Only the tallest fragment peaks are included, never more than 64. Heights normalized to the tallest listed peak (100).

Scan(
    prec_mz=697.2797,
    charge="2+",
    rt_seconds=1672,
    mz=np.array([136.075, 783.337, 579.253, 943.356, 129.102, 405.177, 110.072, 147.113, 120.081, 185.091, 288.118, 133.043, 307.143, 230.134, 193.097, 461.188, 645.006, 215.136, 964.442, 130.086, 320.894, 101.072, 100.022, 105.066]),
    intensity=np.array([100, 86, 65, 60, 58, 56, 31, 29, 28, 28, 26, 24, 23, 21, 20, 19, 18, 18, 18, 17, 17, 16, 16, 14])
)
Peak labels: immonium F (120.081), y(1)-H2O (129.102), y(1)-NH3 (130.086), immonium C(cam) (133.043), immonium Y (136.075), y(1) (147.113), b(3) (288.118), y(2) (307.143), y(5) (579.253), y(7) (783.337)
Candidate: ETGYC[Carbamidomethyl]GFGNTC[Carbamidomethyl]K
Certainty: 90%
Also possible: none found
Mods: carbamidomethylation on C5 and carbamidomethylation on C11 | Chemical formula: C57H84N16O21S2 | Theoretical neutral mass: 1392.5438 Da | Share of listed intensity explained: 57% | Bonds covered: 5 of 11 | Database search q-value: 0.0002 | Protein's organism: Toxoplasma gondii | Precursor neutral mass: 1392.545 Da | Residues the ladder does not order: E1-G3, Y4-C5, G6-F7, G8-T10

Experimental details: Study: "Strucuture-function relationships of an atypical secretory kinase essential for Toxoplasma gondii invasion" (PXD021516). The sample material stems from Toxoplasma gondii GT1. Digestion enzyme: trypsin. For these measurements the instrument was Q Exactive Plus.